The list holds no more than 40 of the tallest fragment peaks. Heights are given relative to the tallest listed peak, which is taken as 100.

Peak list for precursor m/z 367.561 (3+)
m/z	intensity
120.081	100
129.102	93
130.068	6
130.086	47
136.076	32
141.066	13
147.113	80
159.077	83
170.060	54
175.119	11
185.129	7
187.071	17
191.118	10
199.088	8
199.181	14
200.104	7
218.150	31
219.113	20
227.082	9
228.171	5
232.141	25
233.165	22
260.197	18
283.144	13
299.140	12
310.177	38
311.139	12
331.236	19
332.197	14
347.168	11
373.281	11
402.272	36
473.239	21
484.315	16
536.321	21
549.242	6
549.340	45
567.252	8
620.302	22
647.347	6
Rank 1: VKLDGSQLIK
Probability correct: 90%
Modified residues: none | Molecular formula: C49H89N13O15 | Monoisotopic mass: 1099.6601 Da | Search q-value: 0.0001 | Measured neutral mass: 1099.661 Da | Order not fixed by the main ion series: V1-K2, L3-Q7
Fragment matches: 129.102 is y1-H2O | 147.113 is y1 | 130.086 is y1-NH3 | 260.197 is y2 | 484.315 is y4-NH3 | 373.281 is y3 | 228.171 is b2

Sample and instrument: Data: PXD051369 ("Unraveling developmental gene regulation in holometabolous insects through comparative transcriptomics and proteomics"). Species sampled: Bombyx mori. Experimental condition: material: whole animal; time: egg, freshly laid (white); stage: egg. The sample was digested using trypsin. For these measurements the instrument was Orbitrap Exploris 480 and fragmentation was done by HCD.